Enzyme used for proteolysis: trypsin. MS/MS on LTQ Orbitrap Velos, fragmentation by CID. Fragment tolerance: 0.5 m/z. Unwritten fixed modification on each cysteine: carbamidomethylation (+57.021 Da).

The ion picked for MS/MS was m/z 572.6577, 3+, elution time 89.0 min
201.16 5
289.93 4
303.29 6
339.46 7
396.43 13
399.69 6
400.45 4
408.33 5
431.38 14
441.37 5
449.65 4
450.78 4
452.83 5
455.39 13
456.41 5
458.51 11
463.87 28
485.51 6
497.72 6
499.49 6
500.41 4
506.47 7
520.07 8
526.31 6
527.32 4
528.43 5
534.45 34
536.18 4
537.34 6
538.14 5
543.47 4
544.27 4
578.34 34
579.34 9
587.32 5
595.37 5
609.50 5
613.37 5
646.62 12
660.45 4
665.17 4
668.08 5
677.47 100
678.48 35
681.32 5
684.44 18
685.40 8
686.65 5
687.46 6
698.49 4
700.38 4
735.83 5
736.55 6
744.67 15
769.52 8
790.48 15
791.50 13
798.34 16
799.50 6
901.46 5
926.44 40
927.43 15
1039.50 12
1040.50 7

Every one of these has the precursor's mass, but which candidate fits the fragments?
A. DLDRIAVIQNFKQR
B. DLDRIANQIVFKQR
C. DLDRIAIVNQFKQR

Option B. Ion matches (b and y): 9 for A, 18 for B and 10 for C.

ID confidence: confident
Fragment ions: 677.47 (y5); 926.44 (b8); 678.48 (y5 isotope); 578.34 (y4); 534.45 (y13^3); 463.87 (b8^2); 684.44 (b6); 798.34 (b7); 744.67 (y12^2); 927.43 (b8 isotope); 790.48 (y6); 431.38 (y3); 1039.50 (b9); 458.51 (y11^3); 579.34 (y4 isotope); 685.40 (b6 isotope); 1040.50 (b9 isotope); 799.50 (b7 isotope); 399.69 (b7^2); 303.29 (y2); 613.37 (b5); 201.16 (a2); 595.37 (b5-H2O)